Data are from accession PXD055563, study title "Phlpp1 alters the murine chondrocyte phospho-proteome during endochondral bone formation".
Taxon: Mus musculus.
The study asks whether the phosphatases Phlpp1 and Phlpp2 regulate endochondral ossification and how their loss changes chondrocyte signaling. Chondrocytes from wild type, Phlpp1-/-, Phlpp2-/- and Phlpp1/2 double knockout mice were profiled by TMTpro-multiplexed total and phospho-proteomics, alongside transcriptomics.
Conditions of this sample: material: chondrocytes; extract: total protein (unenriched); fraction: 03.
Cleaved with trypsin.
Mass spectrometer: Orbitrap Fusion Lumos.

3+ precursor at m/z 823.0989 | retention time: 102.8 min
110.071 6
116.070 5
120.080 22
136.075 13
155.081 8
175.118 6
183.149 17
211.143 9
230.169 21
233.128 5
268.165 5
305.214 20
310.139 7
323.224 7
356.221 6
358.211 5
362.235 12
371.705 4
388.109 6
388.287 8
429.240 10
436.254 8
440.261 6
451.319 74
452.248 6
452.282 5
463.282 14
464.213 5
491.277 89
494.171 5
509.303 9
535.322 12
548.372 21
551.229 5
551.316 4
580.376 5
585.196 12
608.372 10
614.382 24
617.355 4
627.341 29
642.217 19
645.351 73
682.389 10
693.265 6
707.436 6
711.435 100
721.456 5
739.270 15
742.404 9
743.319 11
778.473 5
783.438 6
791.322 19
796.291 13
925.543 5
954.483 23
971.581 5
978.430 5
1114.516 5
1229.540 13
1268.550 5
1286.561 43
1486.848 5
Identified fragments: y(3) (711.44), b(2) (491.28), y(1) (451.32), b(4) (645.35), b(10) (1286.56), b(4)-H2O (627.34), y(2) (614.38), b(7) (954.48), imm. F (120.08), intact tag (305.21), int. PPDC(+57.02)DG (642.22), int. PL-CO (183.15), a(2) (463.28), imm. Y (136.08), b(9) (1229.54), int. PPDC(+57.02)D (585.20), b(1) (362.24), int. PL (211.14), b(5) (742.40), int. PG (155.08), int. PPD (310.14), y(3)++ (356.22), int. GPL (268.17), int. PGPPD (464.21), int. PLF (358.21), y(5) (971.58), b(8) (1114.52), b(10)-H2O (1268.55), a(4) (617.36)
Peptide candidates:
1. (+304.21)-GEPGPPDC(+57.02)DGPLFLPYK(+304.21), 0.99
PTMs: a TMTpro tag on the N-terminus, carbamidomethylation on C8 and a TMTpro tag on K17
Formula: C101[13C]14H173N21[15N]4O32S
Monoisotopic mass: 2466.2750 Da
Share of listed intensity explained: 70%
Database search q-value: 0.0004
Protein match: Ribosome-binding protein 1 (Rrbp1, Q99PL5)
Position in protein: 838-854
Species: Mus musculus
Stretches of unproven order: P3-G4, P6-D7, P11-L12, F13-L14